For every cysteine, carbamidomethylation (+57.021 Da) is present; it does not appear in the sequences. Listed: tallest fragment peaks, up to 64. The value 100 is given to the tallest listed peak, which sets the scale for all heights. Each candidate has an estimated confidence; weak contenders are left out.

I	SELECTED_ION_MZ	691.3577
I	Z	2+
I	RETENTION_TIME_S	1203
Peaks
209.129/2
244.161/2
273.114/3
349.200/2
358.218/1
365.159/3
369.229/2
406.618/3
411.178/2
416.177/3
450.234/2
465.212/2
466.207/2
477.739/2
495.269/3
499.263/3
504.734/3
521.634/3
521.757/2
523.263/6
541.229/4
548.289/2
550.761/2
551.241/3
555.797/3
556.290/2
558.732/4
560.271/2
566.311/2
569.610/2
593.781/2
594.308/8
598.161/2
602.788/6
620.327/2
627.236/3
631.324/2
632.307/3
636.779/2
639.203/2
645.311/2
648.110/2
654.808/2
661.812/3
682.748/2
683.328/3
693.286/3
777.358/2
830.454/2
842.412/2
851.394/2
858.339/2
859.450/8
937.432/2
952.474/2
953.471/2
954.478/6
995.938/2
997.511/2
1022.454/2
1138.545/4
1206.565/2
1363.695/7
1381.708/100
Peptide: SGQLHAEGASSLPK
Est. probability: 0.90
Mass error: +0.8 ppm
Explained intensity: 49%
Bonds covered: 4 of 13
Protein match: Uncharacterized protein (CCNA_02533, A0A0H3CCD0)
Protein's organism: Caulobacter vibrioides
Precursor neutral mass: 1380.701 Da
Labelled peaks:
- precursor, 1381.71
- y9, 859.45
- b6, 594.31
- b5, 523.26
- b12, 1138.55
- a5, 495.27
- b9, 851.39
- y9-NH3, 842.41

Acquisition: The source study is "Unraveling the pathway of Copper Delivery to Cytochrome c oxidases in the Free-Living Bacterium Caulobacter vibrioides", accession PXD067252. The sample was taken from Caulobacter vibrioides NA1000. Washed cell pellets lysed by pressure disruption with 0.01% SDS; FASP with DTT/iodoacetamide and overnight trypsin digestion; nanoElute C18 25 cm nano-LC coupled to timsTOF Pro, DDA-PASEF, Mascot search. Experimental condition: strain: NA1000; material: whole cells. Digestion was done with trypsin. Measurements were performed with timsTOF Pro as the instrument.